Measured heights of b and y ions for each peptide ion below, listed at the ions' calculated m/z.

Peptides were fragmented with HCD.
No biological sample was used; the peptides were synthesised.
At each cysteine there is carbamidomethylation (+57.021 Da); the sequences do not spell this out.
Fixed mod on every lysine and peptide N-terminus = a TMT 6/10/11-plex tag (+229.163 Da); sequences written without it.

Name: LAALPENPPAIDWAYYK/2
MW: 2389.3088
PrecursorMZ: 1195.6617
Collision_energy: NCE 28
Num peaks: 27
343.254 7 b1+
376.276 7 y1+
414.291 9 b2+
485.328 30 b3+
539.339 6 y2+
598.413 100 b4+
695.465 2 b5+
702.402 6 y3+
726.890 8 y10++
773.440 3 y4+
824.508 10 b6+
896.959 11 y13++
938.551 38 b7+
953.501 3 y14++
959.519 16 y5+
1035.604 3 b8+
1074.546 6 y6+
1187.630 19 y7+
1203.693 1 b10+
1316.778 2 b11+
1355.720 5 y9+
1431.804 5 b12+
1452.772 27 y10+
1566.815 5 y11+
1617.884 1 b13+
1792.911 18 y13+
1905.995 1 y14+

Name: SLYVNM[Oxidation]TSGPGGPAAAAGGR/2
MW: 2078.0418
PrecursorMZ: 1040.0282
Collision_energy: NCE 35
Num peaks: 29
175.119 15 y1+
232.140 3 y2+
289.162 10 y3+
317.202 56 b1+
360.199 11 y4+
430.286 73 b2+
431.236 13 y5+
502.273 10 y6+
573.310 4 y7+
593.350 100 b3+
670.363 18 y8+
692.418 55 b4+
727.385 13 y9+
784.406 7 y10+
806.461 39 b5+
881.459 31 y11+
938.480 41 y12+
953.496 6 b6+
1025.512 65 y13+
1054.544 4 b7+
1126.560 35 y14+
1141.576 4 b8+
1198.598 6 b9+
1273.595 4 y15+
1352.672 3 b11+
1387.638 8 y16+
1409.693 6 b12+
1486.707 6 y17+
1762.854 1 y19+

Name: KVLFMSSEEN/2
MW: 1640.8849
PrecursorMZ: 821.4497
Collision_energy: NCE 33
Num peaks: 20
133.061 16 y1+
262.103 8 y2+
391.146 3 y3+
478.178 2 y4+
539.348 53 b5++
565.210 3 y5+
582.864 55 b6++
587.428 21 b1+
626.380 46 b7++
686.497 16 b2+
690.902 97 b8++
696.250 2 y6+
755.423 100 b9++
799.581 18 b3+
843.319 1 y7+
946.649 18 b4+
1077.689 15 b5+
1164.722 9 b6+
1251.754 5 b7+
1380.796 6 b8+

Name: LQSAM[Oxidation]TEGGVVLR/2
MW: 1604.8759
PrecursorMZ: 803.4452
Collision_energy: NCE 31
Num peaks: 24
175.119 87 y1+
288.203 10 y2+
343.254 100 b1+
387.271 7 y3+
471.313 60 b2+
486.340 3 y4+
543.361 4 y5+
558.345 29 b3+
600.383 65 y6+
629.382 29 b4+
729.425 58 y7+
776.417 9 b5+
830.473 21 y8+
877.465 4 b6+
977.508 3 y9+
1006.508 10 b7+
1048.546 4 y10+
1063.529 2 b8+
1120.551 11 b9+
1135.578 9 y11+
1219.619 9 b10+
1263.636 12 y12+
1318.687 6 b11+
1431.771 5 b12+

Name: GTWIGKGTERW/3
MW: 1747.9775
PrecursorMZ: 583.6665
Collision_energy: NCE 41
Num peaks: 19
205.097 8 y1+
287.192 26 b1+
361.198 36 y2+
388.239 55 b2+
503.288 5 y6++
531.798 11 y7++
551.345 20 b6++
574.319 100 b3+
579.855 19 b7++
588.340 23 y8++
591.289 4 y4+
630.379 20 b8++
648.310 18 y5+
681.380 38 y9++
687.403 40 b4+
694.901 55 b9++
744.424 17 b5+
1062.589 24 y7+
1175.673 14 y8+